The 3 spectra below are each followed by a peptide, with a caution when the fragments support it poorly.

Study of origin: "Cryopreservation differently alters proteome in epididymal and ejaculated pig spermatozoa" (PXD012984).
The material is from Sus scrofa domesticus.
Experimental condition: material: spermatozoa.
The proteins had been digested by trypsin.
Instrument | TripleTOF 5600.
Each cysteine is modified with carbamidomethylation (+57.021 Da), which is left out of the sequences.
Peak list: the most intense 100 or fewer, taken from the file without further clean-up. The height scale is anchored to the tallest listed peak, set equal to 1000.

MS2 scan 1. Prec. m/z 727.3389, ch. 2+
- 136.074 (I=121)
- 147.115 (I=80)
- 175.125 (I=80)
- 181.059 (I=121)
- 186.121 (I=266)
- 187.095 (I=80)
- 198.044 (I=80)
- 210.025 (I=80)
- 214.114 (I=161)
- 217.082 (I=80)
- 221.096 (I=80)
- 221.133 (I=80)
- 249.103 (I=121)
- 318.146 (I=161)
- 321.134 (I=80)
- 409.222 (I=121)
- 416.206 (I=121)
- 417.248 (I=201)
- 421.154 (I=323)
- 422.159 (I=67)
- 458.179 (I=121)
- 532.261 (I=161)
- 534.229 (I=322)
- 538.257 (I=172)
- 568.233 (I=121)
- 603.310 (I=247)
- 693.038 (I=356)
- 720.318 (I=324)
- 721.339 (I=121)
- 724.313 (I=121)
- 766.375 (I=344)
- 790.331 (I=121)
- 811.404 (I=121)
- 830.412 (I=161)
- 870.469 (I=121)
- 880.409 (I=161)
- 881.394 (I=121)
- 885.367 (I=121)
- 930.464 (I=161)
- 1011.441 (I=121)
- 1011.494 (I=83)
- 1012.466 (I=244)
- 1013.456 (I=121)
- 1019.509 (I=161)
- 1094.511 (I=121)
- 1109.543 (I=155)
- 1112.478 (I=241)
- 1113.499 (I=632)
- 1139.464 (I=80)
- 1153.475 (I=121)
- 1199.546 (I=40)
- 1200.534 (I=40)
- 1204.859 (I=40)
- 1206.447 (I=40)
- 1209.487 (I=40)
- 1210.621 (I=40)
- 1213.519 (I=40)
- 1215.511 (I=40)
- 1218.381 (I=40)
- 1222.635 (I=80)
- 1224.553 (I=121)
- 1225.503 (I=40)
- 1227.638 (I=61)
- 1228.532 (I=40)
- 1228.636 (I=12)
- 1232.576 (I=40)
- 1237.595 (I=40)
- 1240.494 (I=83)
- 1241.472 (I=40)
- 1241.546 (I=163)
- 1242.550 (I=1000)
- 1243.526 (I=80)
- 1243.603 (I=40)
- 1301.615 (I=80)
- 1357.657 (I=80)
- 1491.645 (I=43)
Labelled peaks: none made
Interpretation: unassigned

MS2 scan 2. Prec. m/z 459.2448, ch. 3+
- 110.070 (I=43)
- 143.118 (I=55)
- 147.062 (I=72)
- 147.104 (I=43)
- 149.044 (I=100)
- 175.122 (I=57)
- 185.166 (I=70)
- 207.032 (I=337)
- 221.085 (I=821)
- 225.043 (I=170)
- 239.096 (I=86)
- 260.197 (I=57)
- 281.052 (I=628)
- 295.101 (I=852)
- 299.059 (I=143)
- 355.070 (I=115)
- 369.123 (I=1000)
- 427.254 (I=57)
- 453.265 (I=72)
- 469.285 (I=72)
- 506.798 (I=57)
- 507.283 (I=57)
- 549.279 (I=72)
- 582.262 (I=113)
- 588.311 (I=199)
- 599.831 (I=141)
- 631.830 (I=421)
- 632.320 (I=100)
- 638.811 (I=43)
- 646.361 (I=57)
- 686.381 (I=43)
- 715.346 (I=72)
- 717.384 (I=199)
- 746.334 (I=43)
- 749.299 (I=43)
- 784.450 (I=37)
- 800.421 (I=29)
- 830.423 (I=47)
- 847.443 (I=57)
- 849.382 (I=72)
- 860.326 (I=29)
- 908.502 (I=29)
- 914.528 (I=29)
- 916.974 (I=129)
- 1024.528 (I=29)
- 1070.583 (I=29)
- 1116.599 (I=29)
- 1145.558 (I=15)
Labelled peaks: none made
Interpretation: no peptide assigned

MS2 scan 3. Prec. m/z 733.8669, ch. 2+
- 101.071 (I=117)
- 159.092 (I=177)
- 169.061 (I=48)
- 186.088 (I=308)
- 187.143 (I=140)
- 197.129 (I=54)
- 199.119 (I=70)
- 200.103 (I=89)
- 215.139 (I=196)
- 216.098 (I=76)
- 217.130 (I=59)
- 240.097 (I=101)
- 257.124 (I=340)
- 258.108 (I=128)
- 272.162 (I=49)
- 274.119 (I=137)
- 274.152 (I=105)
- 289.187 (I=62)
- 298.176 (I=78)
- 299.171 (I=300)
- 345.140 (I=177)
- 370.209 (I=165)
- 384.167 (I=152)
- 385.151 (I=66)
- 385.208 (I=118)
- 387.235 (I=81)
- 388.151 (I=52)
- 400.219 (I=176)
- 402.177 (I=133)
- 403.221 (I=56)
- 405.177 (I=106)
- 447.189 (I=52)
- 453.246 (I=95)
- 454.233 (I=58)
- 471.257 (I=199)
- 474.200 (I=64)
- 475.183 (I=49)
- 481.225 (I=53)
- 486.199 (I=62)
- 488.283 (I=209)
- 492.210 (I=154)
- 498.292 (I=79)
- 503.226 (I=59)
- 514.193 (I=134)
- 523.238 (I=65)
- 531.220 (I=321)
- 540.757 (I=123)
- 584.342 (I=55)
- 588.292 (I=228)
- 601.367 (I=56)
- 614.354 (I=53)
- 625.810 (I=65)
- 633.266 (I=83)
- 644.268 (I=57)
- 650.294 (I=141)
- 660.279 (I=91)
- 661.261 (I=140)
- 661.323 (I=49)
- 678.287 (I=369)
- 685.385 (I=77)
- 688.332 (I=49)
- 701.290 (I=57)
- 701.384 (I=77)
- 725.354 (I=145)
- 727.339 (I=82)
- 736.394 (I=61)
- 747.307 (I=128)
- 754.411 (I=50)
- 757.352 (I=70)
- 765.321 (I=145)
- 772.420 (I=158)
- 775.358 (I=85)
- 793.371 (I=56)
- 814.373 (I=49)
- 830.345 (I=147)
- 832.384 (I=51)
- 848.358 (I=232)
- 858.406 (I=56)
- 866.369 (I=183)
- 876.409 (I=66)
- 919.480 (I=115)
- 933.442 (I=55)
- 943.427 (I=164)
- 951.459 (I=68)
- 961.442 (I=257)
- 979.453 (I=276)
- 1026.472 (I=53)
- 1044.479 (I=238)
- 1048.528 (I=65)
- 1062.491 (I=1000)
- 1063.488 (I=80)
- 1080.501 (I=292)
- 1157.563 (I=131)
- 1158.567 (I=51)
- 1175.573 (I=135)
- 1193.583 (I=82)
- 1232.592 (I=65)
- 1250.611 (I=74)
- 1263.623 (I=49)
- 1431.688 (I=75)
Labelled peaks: none made
Interpretation: unknown